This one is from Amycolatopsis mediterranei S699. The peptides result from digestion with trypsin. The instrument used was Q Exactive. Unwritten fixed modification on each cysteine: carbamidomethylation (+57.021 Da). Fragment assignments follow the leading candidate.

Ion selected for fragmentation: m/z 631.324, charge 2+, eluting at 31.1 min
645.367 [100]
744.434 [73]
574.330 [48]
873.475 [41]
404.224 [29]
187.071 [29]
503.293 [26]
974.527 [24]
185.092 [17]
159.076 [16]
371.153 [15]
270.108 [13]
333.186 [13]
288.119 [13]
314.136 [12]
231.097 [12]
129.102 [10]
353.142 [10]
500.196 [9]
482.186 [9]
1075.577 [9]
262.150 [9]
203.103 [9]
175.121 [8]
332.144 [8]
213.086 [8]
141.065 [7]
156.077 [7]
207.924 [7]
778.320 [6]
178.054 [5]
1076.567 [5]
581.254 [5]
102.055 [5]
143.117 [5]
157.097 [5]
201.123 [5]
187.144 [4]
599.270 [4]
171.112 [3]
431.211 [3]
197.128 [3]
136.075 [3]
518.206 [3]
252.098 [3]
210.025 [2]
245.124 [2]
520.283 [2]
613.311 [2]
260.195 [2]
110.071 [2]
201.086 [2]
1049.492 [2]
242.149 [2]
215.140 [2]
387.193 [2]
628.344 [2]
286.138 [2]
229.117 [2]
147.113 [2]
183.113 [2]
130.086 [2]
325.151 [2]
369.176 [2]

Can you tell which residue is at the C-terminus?
Arginine, symbol R.

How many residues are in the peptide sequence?
Residue count: 13.

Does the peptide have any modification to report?
No modifications to list.

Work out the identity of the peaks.
102.055 [Imm-E]; 143.117 [internal VA-CO]; 159.076 [a2]; 171.112 [internal VA]; 175.121 [y1]; 185.092 [internal TT-H2O]; 187.071 [b2]; 201.123 [internal EV-CO]; 203.103 [internal TT]; 213.086 [internal ET-H2O]; 229.117 [internal EV]; 231.097 [internal ET]; 242.149 [internal VAA]; 245.124 [y2-NH3]; 262.150 [y2]; 270.108 [b3-H2O]; 288.119 [b3]; 314.136 [internal ETT-H2O]; 332.144 [internal ETT]; 333.186 [y3]; 371.153 [b4-H2O]; 387.193 [y4-NH3]; 404.224 [y4]; 431.211 [internal TTEV]; 500.196 [b5-H2O]; 503.293 [y5]; 518.206 [b5]; 574.330 [y6]; 599.270 [b6-H2O]; 628.344 [y7-NH3]; 645.367 [y7]; 744.434 [y8]; 873.475 [y9]; 974.527 [y10]; 1075.577 [y11]

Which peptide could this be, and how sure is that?
1. GETTEVAAVAASR (prob. 99%)

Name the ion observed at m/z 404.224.
m/z 404.224 is assigned as y4, that is, the last 4 residues (AASR), charge 1+.